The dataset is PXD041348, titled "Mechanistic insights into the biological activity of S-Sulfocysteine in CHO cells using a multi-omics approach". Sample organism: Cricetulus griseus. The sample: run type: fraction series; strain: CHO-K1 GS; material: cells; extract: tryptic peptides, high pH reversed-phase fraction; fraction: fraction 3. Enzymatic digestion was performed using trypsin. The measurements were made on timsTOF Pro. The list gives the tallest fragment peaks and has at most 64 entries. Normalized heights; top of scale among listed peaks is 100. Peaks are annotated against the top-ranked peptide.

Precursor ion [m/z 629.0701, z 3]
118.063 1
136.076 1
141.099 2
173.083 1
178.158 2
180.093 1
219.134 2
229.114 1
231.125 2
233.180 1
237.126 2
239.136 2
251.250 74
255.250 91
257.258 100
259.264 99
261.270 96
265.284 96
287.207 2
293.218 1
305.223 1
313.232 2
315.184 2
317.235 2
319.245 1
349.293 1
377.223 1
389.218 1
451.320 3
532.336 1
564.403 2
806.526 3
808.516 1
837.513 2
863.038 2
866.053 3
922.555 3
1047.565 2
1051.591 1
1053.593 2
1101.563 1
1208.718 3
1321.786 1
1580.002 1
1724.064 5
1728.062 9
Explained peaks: [(451.32, "y1"), (564.40, "y2"), (806.53, "y4"), (532.34, "b3"), (1208.72, "b6"), (1321.79, "b7")]
Shortlist:
1) [TMTpro]-GGLK[TMTpro]DELLK[TMTpro], 75%
2) [TMTpro]-DARK[TMTpro]EILK[TMTpro], 15%
The fragments do not clearly separate these candidates.